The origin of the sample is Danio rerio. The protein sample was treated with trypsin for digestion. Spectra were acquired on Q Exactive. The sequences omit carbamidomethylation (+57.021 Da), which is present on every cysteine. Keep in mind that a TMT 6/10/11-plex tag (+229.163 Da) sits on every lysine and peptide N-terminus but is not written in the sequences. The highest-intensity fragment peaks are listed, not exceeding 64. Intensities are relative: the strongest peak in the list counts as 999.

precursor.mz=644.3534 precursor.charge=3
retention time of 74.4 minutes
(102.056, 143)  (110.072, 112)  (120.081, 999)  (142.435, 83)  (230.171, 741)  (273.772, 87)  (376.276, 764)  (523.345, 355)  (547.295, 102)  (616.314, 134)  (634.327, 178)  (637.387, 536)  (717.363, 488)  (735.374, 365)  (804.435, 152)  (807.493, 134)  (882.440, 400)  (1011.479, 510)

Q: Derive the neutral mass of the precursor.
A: Mass (neutral) 1930.038 Da, computed as (m/z − 1.00728) × 3.

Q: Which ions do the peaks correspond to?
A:
102.056 → imm E
120.081 → imm F
230.171 → tag ion
376.276 → y1
523.345 → y2
547.295 → b3
616.314 → b4-H2O
634.327 → b4
637.387 → y3
717.363 → b5-H2O
735.374 → b5
807.493 → y5
882.440 → b6
1011.479 → b7

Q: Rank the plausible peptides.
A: ETSSTFEIGLNFK
Match confidence: very high
Other contenders: n/a

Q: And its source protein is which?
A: Complement component C9 (c9, B8A565), residues 235 to 247.

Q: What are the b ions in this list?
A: b3, b4, b5, b6 and b7.